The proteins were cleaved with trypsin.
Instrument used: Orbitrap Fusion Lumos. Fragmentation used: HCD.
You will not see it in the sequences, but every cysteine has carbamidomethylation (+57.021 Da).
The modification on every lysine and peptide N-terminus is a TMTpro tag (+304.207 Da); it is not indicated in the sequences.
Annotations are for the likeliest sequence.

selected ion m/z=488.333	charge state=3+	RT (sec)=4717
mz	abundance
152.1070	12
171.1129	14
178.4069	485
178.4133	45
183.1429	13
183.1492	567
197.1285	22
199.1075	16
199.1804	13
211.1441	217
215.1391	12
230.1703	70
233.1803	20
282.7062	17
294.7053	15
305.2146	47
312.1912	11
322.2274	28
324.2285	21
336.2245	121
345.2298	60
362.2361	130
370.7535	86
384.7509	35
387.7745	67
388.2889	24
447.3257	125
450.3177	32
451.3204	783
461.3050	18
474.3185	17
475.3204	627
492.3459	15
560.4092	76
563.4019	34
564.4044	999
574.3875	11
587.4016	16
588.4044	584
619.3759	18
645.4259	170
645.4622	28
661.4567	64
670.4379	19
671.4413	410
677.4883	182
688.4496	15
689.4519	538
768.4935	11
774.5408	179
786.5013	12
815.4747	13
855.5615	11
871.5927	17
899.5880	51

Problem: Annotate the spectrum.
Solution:
int. TP-CO	171.1129
int. PI-CO	183.1492
int. LT-H2O	197.1285
int. TP	199.1075
int. PI	211.1441
int. LT	215.1391
y2++	282.7062
cleaved tag	305.2146
int. LTP	312.1912
int. PII	324.2285
b1	362.2361
y4++	387.7745
a2	447.3257
y1	451.3204
b2	475.3204
a3	560.4092
y2	564.4044
b3	588.4044
a4	661.4567
b4-H2O	671.4413
y3	677.4883
b4	689.4519
b5-H2O	768.4935
y4	774.5408
b5	786.5013
a6	871.5927
b6	899.5880

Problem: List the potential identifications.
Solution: GLLTPIIK (99%)

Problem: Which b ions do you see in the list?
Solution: b1, b2, b3, b4, b5 and b6.

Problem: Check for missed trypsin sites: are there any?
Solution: No.

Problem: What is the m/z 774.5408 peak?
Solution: The ion y4 accounts for m/z 774.5408: the last 4 residues (PIIK), charge 1+.

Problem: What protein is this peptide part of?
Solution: Pyruvate dehydrogenase protein X component, mitochondrial (PDHX, O00330), residues 372 to 379.